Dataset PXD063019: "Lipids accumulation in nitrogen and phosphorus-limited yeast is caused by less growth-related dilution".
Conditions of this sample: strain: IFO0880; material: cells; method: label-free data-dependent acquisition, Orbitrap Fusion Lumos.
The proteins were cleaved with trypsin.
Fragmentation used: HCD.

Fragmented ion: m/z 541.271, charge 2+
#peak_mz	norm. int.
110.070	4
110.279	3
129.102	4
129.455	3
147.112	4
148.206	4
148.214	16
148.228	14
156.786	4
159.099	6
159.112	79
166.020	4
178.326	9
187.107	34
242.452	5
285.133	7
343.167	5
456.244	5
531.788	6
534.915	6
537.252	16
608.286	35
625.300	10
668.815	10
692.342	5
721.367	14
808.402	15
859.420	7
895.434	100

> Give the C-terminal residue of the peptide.
That is lysine (K).

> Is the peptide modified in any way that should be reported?
None to report.

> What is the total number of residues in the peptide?
A total of 11 residues.

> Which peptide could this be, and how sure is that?
SVSSLASTDSK
Reliability: 99%

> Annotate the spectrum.
129.102 (y_1-H2O) | 147.112 (y_1) | 159.112 (a_2) | 187.107 (b_2) | 456.244 (b_5-H2O) | 537.252 (y_5) | 608.286 (y_6) | 721.367 (y_7) | 808.402 (y_8) | 895.434 (y_9)